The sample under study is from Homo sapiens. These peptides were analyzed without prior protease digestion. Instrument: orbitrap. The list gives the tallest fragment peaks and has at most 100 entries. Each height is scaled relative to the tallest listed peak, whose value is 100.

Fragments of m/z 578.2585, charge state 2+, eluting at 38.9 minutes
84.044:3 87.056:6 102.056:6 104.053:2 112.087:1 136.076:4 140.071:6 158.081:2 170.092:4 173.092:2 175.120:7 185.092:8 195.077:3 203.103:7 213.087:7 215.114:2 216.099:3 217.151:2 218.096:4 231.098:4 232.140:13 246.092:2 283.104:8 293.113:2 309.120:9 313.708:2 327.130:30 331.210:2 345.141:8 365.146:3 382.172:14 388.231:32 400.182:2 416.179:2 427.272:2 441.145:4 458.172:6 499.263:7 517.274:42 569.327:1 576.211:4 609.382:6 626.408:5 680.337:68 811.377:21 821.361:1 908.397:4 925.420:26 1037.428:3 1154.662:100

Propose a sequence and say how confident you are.
#1 ETNMYEGVGR (prob. 0.99)

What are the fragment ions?
680.337 = y6, 517.274 = y5, 388.231 = y4, 327.130 = b3-H2O, 925.420 = y8, 811.377 = y7, 232.140 = y2, 345.141 = b3, 175.120 = y1, 203.103 = a2, 213.087 = b2-H2O, 499.263 = y5-H2O, 87.056 = imm(N), 458.172 = b4-H2O, 102.056 = a1, 908.397 = y8-NH3, 136.076 = imm(Y), 218.096 = internal-NM-CO, 231.098 = b2, 84.044 = imm(E-H2O), 216.099 = internal-TN, 331.210 = y3, 293.113 = internal-YE, 104.053 = imm(M), 215.114 = y2-NH3, 246.092 = internal-NM, 112.087 = imm(R-NH3)

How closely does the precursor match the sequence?
Error -0.2 ppm vs. calculated m/z 578.2586.

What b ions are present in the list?
b2 and b3.